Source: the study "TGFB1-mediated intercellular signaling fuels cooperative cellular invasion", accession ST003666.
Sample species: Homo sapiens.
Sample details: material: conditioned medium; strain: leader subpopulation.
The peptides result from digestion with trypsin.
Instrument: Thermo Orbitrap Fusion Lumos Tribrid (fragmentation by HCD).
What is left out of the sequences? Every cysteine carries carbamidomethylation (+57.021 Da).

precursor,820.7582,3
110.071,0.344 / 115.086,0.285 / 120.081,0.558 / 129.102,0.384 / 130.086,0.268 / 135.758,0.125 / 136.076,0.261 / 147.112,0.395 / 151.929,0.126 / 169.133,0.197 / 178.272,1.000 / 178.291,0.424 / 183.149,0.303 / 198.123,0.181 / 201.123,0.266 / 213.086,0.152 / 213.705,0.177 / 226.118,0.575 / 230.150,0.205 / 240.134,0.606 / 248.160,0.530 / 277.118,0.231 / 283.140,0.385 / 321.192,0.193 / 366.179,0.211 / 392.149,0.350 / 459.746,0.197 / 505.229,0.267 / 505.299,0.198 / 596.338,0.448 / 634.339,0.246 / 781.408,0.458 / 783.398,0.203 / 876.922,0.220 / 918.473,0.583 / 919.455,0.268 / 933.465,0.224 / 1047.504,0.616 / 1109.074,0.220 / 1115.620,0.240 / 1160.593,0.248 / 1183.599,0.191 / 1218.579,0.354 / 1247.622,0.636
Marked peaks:
ion	m/z
y1 +K	147.112
y2 +T	248.160
y5 +GTV	505.299
y6 +E	634.339
y7 +F	781.408
y8 +H	918.473
y9 +E	1047.504
y10 +I	1160.593
y11 +S	1247.622
b6	596.338
y1-H2O	129.102
y1-NH3	130.086
y2-H2O	230.150
b3-H2O	321.192
a2	183.149
int PQ-CO	198.123
int TV	201.123
int PQ	226.118
int FE	277.118
int PQG	283.140
int IFED	505.229
immonium H	110.071
immonium F	120.081
First choice: LPQGTVIFEDISIEHFEGTVTK
Assignment confidence: 0.90
Competing matches: none close
Mods: none
Intensity explained: 59%
Bond coverage: 10 of 21
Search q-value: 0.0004
Protein match: Cold shock domain-containing protein E1 (CSDE1, O75534)
Location: 248-269
Termini: one end was not made by the enzyme